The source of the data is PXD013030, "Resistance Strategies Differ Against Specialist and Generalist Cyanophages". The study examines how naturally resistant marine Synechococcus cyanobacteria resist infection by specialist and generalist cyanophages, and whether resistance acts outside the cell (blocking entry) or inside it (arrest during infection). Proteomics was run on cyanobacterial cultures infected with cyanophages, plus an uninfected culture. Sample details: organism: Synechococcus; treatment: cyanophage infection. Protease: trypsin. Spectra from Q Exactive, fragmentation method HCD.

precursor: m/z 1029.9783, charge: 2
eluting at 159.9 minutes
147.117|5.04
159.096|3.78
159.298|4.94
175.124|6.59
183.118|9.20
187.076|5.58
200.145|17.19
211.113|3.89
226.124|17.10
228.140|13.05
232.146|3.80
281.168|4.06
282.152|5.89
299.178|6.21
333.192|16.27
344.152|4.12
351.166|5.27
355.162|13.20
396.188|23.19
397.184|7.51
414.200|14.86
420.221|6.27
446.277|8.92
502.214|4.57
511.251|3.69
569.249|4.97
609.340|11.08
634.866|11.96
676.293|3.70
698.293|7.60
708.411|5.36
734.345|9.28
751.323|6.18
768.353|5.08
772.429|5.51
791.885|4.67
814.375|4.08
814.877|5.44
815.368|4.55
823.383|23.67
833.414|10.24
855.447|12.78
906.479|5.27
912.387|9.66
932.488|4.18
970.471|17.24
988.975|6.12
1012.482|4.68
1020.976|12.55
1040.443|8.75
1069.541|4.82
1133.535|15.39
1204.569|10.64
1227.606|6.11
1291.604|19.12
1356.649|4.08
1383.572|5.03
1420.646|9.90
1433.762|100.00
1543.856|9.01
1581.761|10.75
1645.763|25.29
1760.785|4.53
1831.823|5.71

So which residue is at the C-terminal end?
Lysine [K].

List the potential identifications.
  QVADPQESAYN(+0.98)M(+15.99)VYLWK [almost certain, 99%]

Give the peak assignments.
- 1645.76: y13
- 823.38: y13 2+
- 396.19: b4-H2O
- 1291.60: y10
- 970.47: y7
- 333.19: y2
- 1133.54: y8
- 414.20: b4
- 355.16: int. PQE
- 855.45: y6
- 1020.98: p-H2O 2+
- 609.34: y4
- 1581.76: y13-CH4SO
- 1204.57: y9
- 1420.65: y11
- 446.28: y3
- 751.32: b7-NH3
- 1227.61: y10-CH4SO
- 1831.82: y15
- 814.88: y13-NH3 2+
- 708.41: y5
- 906.48: y7-CH4SO
- 768.35: b7
- 1069.54: y8-CH4SO
- 1760.79: y14
- 1356.65: y11-CH4SO
- 814.38: y13-H2O 2+
- 676.29: int. PQESAY
- 511.25: b5

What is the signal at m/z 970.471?
The peak at m/z 970.471 is y7: the last 7 residues (NMVYLWK), charge 1+.

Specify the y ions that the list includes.
y2, y3, y4, y5, y6, y7, y8, y9, y10, y11, y13, y14 and y15.

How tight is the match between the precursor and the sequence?
The error is +0.8 ppm, given a calculated m/z of 1029.9775.

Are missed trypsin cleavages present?
It has none.